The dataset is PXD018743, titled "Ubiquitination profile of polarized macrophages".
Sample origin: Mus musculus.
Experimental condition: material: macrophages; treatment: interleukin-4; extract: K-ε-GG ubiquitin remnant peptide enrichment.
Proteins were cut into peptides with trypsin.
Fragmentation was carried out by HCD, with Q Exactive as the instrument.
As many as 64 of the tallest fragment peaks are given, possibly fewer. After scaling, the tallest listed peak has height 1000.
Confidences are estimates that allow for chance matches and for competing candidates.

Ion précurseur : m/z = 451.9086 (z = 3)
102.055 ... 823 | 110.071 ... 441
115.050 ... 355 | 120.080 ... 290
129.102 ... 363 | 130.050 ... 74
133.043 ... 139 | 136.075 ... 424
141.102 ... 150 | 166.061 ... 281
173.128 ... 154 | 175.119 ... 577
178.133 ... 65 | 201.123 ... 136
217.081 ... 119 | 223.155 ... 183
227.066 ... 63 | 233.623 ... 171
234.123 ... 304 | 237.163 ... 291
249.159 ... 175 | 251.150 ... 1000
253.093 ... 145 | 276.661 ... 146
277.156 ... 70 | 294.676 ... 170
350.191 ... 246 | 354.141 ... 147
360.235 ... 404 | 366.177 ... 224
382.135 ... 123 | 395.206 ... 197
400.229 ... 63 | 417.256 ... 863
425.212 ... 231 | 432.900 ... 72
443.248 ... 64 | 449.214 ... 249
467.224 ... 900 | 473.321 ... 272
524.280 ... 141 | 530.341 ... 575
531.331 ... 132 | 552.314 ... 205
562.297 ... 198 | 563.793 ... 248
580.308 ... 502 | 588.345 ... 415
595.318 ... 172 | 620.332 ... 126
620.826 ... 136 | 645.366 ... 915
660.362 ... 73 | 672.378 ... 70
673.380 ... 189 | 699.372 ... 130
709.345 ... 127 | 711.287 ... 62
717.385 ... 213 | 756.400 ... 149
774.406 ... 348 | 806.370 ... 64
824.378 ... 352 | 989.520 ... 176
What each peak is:
ion	m/z
y1+ +R	175.12
y2+ +K[GG]	417.26
y3+ +I	530.34
y4+ +D	645.37
y5+ +E	774.41
b2+ +LH	251.15
b3+ +D	366.18
b4+ +T	467.22
b5+ +L	580.31
b6+ +E	709.35
b7+ +D	824.38
y2-NH3+	400.23
y5-H2O+	756.40
b4-H2O+	449.21
b5-H2O+	562.30
b7-H2O+	806.37
a2+	223.16
a5+	552.31
internal DT	217.08
internal HD	253.09
internal HDT	354.14
immonium E	102.06
immonium H	110.07
Rank 1: LHDTLEDIK[GG]R
Estimated probability: 0.99
Monoisotopic mass: 1352.7048 Da
Precursor mass error: -0.6 ppm
Explained intensity: 54%
Bond coverage: 8 of 9
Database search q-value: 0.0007
Protein: Deubiquitinating protein VCPIP1 (Vcpip1, Q8CDG3)
Location: 190-199
Order not fixed by the main ion series: L1-H2